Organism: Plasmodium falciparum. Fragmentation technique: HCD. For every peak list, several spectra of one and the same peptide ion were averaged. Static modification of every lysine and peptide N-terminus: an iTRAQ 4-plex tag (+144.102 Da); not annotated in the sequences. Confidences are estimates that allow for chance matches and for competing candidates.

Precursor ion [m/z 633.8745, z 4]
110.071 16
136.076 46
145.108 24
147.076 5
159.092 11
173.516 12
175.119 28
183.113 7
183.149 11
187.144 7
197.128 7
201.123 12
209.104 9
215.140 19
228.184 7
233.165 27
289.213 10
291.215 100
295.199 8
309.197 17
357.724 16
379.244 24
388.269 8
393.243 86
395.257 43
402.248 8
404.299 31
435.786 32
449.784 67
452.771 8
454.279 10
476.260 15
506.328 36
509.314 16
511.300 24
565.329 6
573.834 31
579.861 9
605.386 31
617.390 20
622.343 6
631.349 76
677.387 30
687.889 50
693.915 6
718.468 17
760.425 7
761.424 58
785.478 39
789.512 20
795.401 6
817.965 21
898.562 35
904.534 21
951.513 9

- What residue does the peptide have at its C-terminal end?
  Arginine, i.e. R.

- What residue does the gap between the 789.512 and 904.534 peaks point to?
  Delta = 115.022; match: aspartate (D) (residue mass 115.027).

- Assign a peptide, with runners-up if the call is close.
  EKAPAIIFIDELDAIGTKR [confident]

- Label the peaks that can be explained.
  145.11: intact tag
175.12: y1+
309.20: b3++
357.72: b4++
393.24: b5++
395.26: y6++
449.78: b6++
452.77: y7++
506.33: b7++
509.31: y8++
573.83: y9++
579.86: b8++
605.39: y4+
617.39: b3+
622.34: y10-H2O++
631.35: y10++
687.89: y11++
693.92: b10++
718.47: y5+
761.42: y12++
785.48: b5+
789.51: y6+
817.97: y13++
898.56: b6+
904.53: y7+